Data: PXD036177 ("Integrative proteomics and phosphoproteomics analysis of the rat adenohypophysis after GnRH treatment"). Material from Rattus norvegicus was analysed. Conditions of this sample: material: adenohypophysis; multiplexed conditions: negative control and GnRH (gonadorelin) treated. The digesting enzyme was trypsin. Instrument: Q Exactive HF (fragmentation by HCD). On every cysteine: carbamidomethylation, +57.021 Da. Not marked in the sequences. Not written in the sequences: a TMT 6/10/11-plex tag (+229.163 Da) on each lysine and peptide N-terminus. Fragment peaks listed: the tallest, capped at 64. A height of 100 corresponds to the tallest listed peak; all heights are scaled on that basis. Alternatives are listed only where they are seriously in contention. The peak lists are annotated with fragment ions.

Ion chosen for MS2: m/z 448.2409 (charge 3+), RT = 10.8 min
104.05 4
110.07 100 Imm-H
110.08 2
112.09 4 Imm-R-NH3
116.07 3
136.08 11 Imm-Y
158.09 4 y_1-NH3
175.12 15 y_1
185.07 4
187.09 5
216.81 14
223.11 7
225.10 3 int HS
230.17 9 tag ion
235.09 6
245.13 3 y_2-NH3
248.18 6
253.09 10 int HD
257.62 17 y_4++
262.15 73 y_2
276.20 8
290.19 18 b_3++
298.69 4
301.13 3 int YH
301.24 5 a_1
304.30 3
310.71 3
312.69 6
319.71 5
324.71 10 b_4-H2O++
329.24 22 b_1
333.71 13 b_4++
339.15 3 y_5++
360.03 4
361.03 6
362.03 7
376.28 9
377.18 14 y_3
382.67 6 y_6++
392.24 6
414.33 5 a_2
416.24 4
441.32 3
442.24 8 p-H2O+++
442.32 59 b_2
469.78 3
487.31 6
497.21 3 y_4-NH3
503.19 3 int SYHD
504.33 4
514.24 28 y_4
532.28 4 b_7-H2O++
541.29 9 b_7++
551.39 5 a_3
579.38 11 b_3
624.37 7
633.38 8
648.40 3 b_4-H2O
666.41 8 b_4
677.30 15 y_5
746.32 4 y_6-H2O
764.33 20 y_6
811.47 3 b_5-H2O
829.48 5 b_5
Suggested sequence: VLHSYHDSR
Probability correct: 0.99
Could also be: none close
Modified residues: only the fixed ones
Chemical formula: C56[13C]4H92N17[15N]O17
Error: +1.2 ppm
Backbone bonds with an ion: 8 of 8
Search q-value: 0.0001
Protein match: Septin (Septin6, A0A8I6AA08)
Position in protein: 139-147
Protein's organism: Rattus norvegicus
Measured neutral mass: 1341.701 Da
Residues whose order the peaks leave open: none